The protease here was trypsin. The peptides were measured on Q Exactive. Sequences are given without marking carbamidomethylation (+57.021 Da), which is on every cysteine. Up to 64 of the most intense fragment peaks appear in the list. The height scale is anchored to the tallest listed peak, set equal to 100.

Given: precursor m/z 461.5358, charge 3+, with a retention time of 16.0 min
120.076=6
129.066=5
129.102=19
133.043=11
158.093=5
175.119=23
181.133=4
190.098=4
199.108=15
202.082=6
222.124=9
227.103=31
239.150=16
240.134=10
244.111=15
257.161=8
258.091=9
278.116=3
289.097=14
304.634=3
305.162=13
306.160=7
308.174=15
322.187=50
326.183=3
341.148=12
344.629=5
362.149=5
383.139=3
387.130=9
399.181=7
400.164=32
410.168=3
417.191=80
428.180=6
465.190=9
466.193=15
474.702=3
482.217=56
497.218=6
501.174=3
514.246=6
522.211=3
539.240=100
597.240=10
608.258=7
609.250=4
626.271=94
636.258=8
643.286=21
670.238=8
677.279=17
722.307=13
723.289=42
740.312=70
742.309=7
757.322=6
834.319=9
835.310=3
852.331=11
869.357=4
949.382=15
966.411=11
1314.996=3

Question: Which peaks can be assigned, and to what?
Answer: immonium C(cam) at 133.043 | y1-NH3 at 158.093 | y1 at 175.119 | int. PE-CO at 199.108 | int. NS at 202.082 | int. PE at 227.103 | b2-H2O at 239.150 | b2-NH3 at 240.134 | b2 at 257.161 | int. CP at 258.091 | int. QC at 289.097 | y5-H2O 2+ at 304.634 | y2-NH3 at 305.162 | y2 at 322.187 | int. PEN at 341.148 | y6-NH3 2+ at 362.149 | int. CPE at 387.130 | b3-H2O at 399.181 | b3-NH3 at 400.164 | b3 at 417.191 | int. PENS at 428.180 | y3-NH3 at 465.190 | y8-H2O 2+ at 474.702 | y3 at 482.217 | b4-NH3 at 497.218 | int. CPEN at 501.174 | b4 at 514.246 | y4-NH3 at 522.211 | y4 at 539.240 | y5-H2O at 608.258 | y5-NH3 at 609.250 | y5 at 626.271 | b5 at 643.286 | y6-H2O at 722.307 | y6-NH3 at 723.289 | y6 at 740.312 | y7-NH3 at 852.331 | y7 at 869.357 | y8-NH3 at 949.382 | y8 at 966.411

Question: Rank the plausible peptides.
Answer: KQCPENSGCFR, near certain, 99%